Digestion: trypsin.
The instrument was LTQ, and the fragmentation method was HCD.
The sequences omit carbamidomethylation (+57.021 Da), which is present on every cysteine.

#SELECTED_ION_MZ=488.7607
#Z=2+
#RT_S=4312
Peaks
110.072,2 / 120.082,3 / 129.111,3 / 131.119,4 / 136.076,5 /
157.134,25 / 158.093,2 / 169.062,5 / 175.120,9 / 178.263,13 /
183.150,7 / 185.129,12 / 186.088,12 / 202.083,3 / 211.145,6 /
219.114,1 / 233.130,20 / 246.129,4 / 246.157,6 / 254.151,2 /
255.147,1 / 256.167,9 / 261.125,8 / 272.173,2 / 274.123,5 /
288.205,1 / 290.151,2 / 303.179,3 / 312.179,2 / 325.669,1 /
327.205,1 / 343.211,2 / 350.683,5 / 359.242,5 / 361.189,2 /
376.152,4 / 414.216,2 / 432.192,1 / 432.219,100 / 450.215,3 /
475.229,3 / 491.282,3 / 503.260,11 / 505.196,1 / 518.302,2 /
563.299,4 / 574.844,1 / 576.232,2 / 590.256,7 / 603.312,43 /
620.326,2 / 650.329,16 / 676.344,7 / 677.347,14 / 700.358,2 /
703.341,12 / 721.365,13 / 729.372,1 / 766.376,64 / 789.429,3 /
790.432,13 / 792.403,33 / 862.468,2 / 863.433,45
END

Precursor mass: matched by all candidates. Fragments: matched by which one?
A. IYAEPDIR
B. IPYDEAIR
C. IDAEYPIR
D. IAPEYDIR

B, peptide IPYDEAIR. Matched b and y ions per candidate: 6 for A, 8 for B, 4 for C and 6 for D.

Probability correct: 99%
Assignments: {"136.076": "immonium Y", "157.134": "internal-AI-28", "158.093": "y1-17", "175.120": "y1", "183.150": "a2", "185.129": "internal-AI", "211.145": "b2", "233.130": "internal-PY-28", "261.125": "internal-PY", "288.205": "y2", "359.242": "y3", "376.152": "internal-PYD", "432.219": "y7^2", "505.196": "internal-PYDE", "576.232": "internal-PYDEA", "603.312": "y5", "766.376": "y6", "863.433": "y7"}